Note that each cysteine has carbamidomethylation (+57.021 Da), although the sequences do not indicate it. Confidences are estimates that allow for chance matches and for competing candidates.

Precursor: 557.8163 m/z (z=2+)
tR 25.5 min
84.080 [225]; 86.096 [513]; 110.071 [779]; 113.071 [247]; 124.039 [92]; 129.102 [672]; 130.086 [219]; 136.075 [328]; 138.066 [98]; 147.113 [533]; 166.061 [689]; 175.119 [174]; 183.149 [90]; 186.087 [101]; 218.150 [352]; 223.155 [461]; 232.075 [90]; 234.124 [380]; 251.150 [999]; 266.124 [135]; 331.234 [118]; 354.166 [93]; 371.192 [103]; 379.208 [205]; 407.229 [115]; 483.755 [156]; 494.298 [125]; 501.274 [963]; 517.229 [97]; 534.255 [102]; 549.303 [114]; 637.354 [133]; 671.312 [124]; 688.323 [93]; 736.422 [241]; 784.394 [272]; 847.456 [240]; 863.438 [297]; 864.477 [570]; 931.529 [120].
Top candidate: IHQVE[Methyl]YLAK - high, 90%
Elemental formula: C52H83N13O14
Theoretical neutral mass: 1113.6182 Da
Precursor error: -0.2 ppm
Backbone bonds with an ion: 8 of 8
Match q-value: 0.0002
Residues whose order the peaks leave open: none
Fragment assignments:
Imm-K-NH3 84.080
Imm-L/I 86.096
Imm-H 110.071
y1-H2O 129.102
y1-NH3 130.086
Imm-Y 136.075
y1 147.113
y2 218.150
a2 223.155
b2 251.150
HQ internal 266.124
y3 331.234
QVE[Methyl] internal 371.192
b3 379.208
y4 494.298
y8^2+ 501.274
QVE[Methyl]Y internal 534.255
parent-NH3^2+ 549.303
y5 637.354
y6 736.422
b6 784.394
y7-NH3 847.456
y7 864.477

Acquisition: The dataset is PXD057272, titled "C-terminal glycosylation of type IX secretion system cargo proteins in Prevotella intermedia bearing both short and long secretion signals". Sample origin: Prevotella intermedia ATCC 25611 = DSM 20706. The study characterises C-terminal glycosylation and signal cleavage of type IX secretion system cargo proteins in Prevotella intermedia, which carry short or long C-terminal signal domains. Membrane and outer membrane vesicle fractions were partially deglycosylated, separated by SDS-PAGE into gel segments and analysed by LC-MS/MS; culture fluid proteins below 10 kDa were analysed to locate cleavage sites. Sample details: strain: ATCC 25611; medium: brain-heart infusion and tryptic soy broth with hemin, vitamin K and cysteine; time: 24 h growth. Proteolysis was carried out with trypsin. The spectra were recorded on Orbitrap Fusion Lumos.